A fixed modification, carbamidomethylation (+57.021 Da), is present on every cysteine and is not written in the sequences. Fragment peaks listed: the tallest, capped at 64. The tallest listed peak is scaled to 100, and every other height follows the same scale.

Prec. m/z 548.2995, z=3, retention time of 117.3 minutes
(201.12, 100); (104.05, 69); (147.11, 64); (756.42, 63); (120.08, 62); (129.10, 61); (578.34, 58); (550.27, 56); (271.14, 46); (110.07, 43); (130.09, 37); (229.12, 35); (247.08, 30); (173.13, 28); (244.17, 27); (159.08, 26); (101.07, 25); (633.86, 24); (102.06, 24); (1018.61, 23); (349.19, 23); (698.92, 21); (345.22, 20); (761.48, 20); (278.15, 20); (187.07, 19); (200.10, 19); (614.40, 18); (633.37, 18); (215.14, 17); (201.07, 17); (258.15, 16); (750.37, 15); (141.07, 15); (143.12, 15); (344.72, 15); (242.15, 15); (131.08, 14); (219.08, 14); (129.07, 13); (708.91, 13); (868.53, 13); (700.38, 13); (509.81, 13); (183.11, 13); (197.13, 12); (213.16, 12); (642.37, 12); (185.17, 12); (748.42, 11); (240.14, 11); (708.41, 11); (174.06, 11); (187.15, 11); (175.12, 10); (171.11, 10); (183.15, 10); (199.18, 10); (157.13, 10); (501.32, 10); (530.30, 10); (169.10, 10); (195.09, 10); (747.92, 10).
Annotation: {"101.07": "imm Q", "104.05": "imm M", "110.07": "imm H", "120.08": "imm F", "129.10": "y1-H2O", "130.09": "y1-NH3", "147.11": "y1", "173.13": "internal SL-CO", "183.11": "internal SL-H2O", "195.09": "internal HG", "201.12": "internal SL", "219.08": "a2", "229.12": "internal DL", "240.14": "internal GSL-H2O", "242.15": "internal LQ", "244.17": "y2", "247.08": "b2", "258.15": "internal GSL", "345.22": "y3", "501.32": "y4", "509.81": "y9++", "578.34": "y10++", "614.40": "y5", "633.37": "y11-H2O++", "633.86": "y11-NH3++", "642.37": "y11++", "698.92": "y12++", "747.92": "y13-NH3++", "748.42": "y13-NH3++ 13C", "756.42": "y13++", "761.48": "y6", "1018.61": "y9"}
Candidate: MDLQHGSLFLRTPK (confident)
Theoretical neutral mass: 1641.8661 Da | Mass error: +6.4 ppm | Share of listed intensity explained: 65% | Backbone bonds with an ion: 11 of 13 | Neutral mass: 1641.877 Da | Order taken from the database: G6-L8

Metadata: This sample is of Homo sapiens origin. Fragmentation type: HCD.